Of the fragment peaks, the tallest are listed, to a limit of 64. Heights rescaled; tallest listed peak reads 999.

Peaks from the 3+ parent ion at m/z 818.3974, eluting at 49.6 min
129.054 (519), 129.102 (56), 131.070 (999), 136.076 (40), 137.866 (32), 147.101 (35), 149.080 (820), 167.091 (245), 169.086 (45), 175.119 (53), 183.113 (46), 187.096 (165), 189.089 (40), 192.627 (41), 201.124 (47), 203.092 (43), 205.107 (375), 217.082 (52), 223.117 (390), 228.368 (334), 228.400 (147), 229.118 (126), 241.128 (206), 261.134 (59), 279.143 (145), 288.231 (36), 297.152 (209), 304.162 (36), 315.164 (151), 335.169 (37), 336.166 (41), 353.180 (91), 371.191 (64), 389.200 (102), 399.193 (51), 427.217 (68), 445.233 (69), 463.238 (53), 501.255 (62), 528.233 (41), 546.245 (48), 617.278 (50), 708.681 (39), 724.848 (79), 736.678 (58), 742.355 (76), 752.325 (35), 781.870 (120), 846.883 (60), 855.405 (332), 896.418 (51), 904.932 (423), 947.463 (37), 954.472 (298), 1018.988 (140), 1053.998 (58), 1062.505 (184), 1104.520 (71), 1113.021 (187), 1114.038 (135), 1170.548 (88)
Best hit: LDTSEVVFNSKEQGSWGREER
P(correct): 99%
Theoretical neutral mass: 2452.1619 Da | Explained intensity: 30% | Protein's organism: Homo sapiens | Order not fixed by the main ion series: S10-K11, Q13-E19
Ion assignments:
ion	m/z
y1	175.12
a2	201.12
b2	229.12
y2	304.16
b4-H2O	399.19
b5-H2O	528.23
b5	546.25
y10++	617.28
y12++	724.85
y19+++	742.36
y13++	781.87
y14-NH3++	846.88
y14++	855.41
y15-NH3++	896.42
y15++	904.93
y16++	954.47
y17++	1018.99
y18-NH3++	1054.00
y18++	1062.51
y9	1104.52
y19++	1113.02
y20++	1170.55

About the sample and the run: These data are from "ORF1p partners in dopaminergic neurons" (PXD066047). The study's record names Homo sapiens and Mus musculus. The sample: material: differentiated dopaminergic neurons. Cleavage enzyme: trypsin. Fragmentation: HCD; instrument: Orbitrap Exploris 480.